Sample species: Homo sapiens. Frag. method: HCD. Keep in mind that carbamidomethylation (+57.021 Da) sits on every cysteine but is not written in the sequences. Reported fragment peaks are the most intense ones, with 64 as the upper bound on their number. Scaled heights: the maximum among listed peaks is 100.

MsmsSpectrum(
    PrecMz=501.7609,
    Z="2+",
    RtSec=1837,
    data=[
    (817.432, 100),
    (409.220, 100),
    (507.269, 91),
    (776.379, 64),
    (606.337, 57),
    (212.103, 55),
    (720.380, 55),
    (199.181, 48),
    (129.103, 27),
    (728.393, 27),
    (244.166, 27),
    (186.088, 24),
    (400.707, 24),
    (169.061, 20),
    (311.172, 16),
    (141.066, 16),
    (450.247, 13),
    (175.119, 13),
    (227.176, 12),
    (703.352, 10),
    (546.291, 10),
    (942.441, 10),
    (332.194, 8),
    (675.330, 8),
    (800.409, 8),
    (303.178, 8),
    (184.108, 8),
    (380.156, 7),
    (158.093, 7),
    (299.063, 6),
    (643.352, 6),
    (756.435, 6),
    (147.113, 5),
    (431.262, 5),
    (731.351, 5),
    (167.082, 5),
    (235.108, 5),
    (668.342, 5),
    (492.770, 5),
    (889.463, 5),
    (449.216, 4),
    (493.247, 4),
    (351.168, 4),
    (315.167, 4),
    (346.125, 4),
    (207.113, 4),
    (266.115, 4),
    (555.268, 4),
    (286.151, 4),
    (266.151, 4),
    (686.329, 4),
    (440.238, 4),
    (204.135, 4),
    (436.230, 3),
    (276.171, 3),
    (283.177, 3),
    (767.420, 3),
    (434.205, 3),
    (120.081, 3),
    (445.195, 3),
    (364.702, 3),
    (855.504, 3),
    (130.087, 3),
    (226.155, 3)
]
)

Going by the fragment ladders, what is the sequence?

Charge 2+ and m/z 501.7609 put the neutral mass of the precursor at 1001.507 Da.

y series, read from the C-terminus, starting from water plus a proton (19.018):
y1 175.119: +156.101 = R
y2 303.178: +128.059 = Q
y3 450.247: +147.069 = F
y4 507.269: +57.022 = G
y5 606.337: +99.068 = V
y6 720.380: +114.043 = N
y7 817.432: +97.052 = P
Gap between the last y ion and the whole peptide (MH+): 185.08 = a gap (could be A + N, or G + Q, in either order)

Together the steps give (185.08 Da)PNVGFQR, with each open stretch written as its mass.

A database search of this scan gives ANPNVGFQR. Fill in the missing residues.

AN weighs 185.080, for the gap of 185.08.
The peptide's calculated mass is 1001.504 Da.

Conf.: 0.99
Explained peaks: imm F (120.081) | a_2 (158.093) | b_2-NH3 (169.061) | y_1 (175.119) | internal-NP-CO (184.108) | b_2 (186.088) | internal-NP (212.103) | b_3-NH3 (266.115) | y_2-NH3 (286.151) | y_2 (303.178) | internal-PNV (311.172) | b_4-NH3 (380.156) | y_7-NH3++ (400.707) | y_7++ (409.220) | y_3 (450.247) | parent-NH3++ (493.247) | y_4 (507.269) | y_5 (606.337) | y_6-NH3 (703.352) | y_6 (720.380) | y_7-NH3 (800.409) | y_7 (817.432)